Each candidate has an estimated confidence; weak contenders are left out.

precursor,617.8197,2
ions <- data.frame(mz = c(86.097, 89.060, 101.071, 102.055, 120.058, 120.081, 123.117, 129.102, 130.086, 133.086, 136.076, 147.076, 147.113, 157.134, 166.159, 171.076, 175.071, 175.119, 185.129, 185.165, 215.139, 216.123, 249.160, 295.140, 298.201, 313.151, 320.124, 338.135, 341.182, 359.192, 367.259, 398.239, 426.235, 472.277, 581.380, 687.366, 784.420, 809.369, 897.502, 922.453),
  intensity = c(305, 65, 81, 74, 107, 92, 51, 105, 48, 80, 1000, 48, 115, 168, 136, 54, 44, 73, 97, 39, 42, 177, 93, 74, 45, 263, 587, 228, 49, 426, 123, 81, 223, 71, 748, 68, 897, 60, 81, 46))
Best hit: SSYLPSQIPDK
Match probability: 99%
Other possibilities: n/a
Calculated mass: 1233.6241 Da
Cleavages seen: 7 of 10
Organism: Mus musculus
Neutral mass: 1233.625 Da
Stretches of unproven order: S6-Q7, P9-D10
Annotated peaks: {"136.076": "imm(Y)", "784.420": "y7", "320.124": "b3-H2O", "359.192": "y3", "86.097": "imm(L/I)", "313.151": "internal PSQ", "338.135": "b3", "426.235": "internal LPSQ", "147.113": "y1", "129.102": "y1-H2O", "897.502": "y8", "101.071": "imm(Q)", "295.140": "internal PSQ-H2O", "472.277": "y4", "687.366": "y6", "341.182": "y3-H2O", "147.076": "a2", "130.086": "y1-NH3", "175.071": "b2"}

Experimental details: The study covers Homo sapiens and Mus musculus. Enzymatic digestion was performed using trypsin. The data come from Q Exactive. Fragment m/z values are singly charged equivalents where a charge could be assigned, and as recorded otherwise.